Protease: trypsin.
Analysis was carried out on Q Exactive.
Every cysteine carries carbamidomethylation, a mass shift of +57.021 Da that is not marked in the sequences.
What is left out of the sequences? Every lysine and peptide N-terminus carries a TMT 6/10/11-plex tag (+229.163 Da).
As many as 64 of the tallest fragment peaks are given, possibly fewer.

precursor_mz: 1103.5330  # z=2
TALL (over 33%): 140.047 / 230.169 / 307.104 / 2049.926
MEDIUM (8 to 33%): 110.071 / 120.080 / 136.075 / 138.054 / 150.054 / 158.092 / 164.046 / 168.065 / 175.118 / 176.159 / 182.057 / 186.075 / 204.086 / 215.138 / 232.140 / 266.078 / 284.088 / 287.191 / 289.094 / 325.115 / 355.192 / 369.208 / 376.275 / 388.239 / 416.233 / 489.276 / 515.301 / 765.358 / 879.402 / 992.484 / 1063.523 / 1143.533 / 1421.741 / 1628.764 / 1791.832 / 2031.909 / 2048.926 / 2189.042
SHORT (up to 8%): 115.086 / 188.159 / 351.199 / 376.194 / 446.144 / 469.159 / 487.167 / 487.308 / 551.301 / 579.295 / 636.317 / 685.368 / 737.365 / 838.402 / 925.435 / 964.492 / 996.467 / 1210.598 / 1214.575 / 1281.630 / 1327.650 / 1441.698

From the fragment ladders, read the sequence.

The precursor is at m/z 1103.5330, its charge is 2+, and its neutral mass is 2205.051 Da.

y ions read from the C-terminal end; the starting point is water plus a proton (19.018):
y1 175.118: +156.100 = R
y2 232.140: +57.022 = G
y4 376.194: +144.054 = a gap that could be G + S
y5 489.276: +113.082 = L/I
y 838.402: +349.126 = a gap that could be W + Y
y 925.435: +87.033 = S
y 996.467: +71.032 = A
y 1143.533: +147.066 = F
y 1214.575: +71.042 = A
y 1327.650: +113.075 = L/I
y 1441.698: +114.048 = N
End of the y ladder to MH+: 764.36 = a stretch of undetermined residues

b ladder from the N-terminus, baseline proton = 1.007:
b1 287.191: +286.184 = G with the terminal +229.16
b2 416.233: +129.042 = E
b3 579.295: +163.062 = Y
b4 636.317: +57.022 = G
b5 765.358: +129.041 = E
b6 879.402: +114.044 = N
b7 992.484: +113.082 = L/I
b8 1063.523: +71.039 = A
b9 1210.598: +147.075 = F
b10 1281.630: +71.032 = A

Combined: GEYGENLAFAS[gap 349.126]L[gap 144.054]GR. These steps give only the mass of each gap. L is written for L/I.

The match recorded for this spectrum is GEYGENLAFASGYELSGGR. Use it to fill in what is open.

GYE weighs 349.127, for the gap of 349.126.
SG weighs 144.053, for the gap of 144.054.
Whole peptide: calculated 2205.054 Da, measured 2205.051.

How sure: almost certain
What each peak is: y1 175.118, y2 232.140, y4 376.194, y5 489.276, y8 838.402, y9 925.435, y10 996.467, y11 1143.533, y12 1214.575, y13 1327.650, y14 1441.698, b1 287.191, b2 416.233, b3 579.295, b4 636.317, b5 765.358, b6 879.402, b7 992.484, b8 1063.523, b9 1210.598, b10 1281.630, y1-17 158.092, a2 388.239, a3 551.301, a5 737.365, a7 964.492, F immonium 120.080, Y immonium 136.075, cleaved tag 230.169